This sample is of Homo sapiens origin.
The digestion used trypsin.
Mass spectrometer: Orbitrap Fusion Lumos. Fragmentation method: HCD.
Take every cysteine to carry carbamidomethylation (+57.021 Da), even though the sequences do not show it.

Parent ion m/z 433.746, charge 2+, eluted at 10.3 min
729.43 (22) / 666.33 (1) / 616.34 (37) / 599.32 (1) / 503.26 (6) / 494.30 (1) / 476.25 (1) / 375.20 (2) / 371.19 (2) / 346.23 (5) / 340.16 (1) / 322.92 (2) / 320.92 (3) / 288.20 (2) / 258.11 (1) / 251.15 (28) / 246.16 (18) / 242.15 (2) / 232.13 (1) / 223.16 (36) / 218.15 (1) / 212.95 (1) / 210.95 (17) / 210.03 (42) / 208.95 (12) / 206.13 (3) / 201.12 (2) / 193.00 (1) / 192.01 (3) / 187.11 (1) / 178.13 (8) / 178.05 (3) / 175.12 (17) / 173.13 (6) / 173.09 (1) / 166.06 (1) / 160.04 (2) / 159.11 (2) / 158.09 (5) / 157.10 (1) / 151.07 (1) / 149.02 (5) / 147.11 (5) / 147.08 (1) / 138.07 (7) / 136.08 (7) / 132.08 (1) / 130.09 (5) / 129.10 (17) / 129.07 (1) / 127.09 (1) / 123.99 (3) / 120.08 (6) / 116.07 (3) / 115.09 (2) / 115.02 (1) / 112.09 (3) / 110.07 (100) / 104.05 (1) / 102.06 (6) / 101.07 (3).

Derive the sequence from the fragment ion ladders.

Precursor at m/z 433.746 and 2+, hence neutral mass 865.477 Da.

y-ion series, C-terminus onward, starting at 19.018 (water plus a proton):
y1 175.12: +156.10 = R
y2 246.16: +71.04 = A
y3 375.20: +129.04 = E
y4 503.26: +128.06 = Q
y5 616.34: +113.08 = L/I
y6 729.43: +113.09 = L/I
From the last y ion to the whole peptide (MH+): 137.05 = H

HLLQEAR matches; calculated mass 865.477 Da. The steps do not tell L from I, so the letters chosen there are not shown by the ladders.

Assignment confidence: 99%
Peaks accounted for: 175.12 = y1 | 246.16 = y2 | 375.20 = y3 | 503.26 = y4 | 616.34 = y5 | 729.43 = y6 | 251.15 = b2 | 158.09 = y1-NH3 | 599.32 = y5-NH3 | 346.23 = b3-H2O | 223.16 = a2 | 242.15 = internal-LQ | 258.11 = internal-QE | 371.19 = internal-LQE | 101.07 = immonium Q | 102.06 = immonium E | 110.07 = immonium H | 112.09 = immonium R-NH3